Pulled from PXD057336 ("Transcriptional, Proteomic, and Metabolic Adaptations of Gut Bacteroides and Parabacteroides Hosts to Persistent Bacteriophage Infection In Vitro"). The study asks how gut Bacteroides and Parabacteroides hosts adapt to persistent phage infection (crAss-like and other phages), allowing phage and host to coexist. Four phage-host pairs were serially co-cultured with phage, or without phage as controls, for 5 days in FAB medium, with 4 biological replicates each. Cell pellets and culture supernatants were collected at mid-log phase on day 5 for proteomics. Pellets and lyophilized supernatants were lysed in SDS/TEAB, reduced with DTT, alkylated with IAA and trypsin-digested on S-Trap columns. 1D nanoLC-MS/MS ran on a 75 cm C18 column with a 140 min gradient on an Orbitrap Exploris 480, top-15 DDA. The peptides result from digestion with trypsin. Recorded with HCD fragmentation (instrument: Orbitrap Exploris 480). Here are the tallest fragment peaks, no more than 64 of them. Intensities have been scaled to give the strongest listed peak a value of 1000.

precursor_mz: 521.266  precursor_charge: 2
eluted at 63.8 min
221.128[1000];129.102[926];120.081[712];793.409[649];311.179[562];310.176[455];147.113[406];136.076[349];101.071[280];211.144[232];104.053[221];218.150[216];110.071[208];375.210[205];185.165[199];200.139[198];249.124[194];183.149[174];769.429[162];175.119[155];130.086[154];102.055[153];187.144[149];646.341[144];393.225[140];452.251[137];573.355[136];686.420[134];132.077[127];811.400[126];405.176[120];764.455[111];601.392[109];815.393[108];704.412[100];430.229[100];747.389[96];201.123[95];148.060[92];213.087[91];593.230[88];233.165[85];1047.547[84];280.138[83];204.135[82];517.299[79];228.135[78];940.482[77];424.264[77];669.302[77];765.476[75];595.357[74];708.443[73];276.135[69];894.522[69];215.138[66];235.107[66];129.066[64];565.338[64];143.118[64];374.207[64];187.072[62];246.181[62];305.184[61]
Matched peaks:
a2: 221.128
y1-H2O: 129.102
imm. F: 120.081
y6: 793.409
y1: 147.113
imm. Q: 101.071
b2: 249.124
y1-NH3: 130.086
imm. E: 102.055
y5: 646.341
int FEQ: 405.176
y4: 517.299
y7: 940.482
Interpretation: TFFEQIEK
Posterior probability: 0.99
Modified residues: none; Chemical formula: C49H72N10O15; Theoretical neutral mass: 1040.5179 Da; Matched intensity: 42%; Bond coverage: 5 of 7; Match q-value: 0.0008; Precursor neutral mass: 1040.517 Da; Residues the ladder does not order: Q5-E7
Another precursor seems to contribute: NC(cam)GFIFTGK (2+), giving y2 204.135, y3 305.184, y4 452.251, y5 565.338, y7 769.429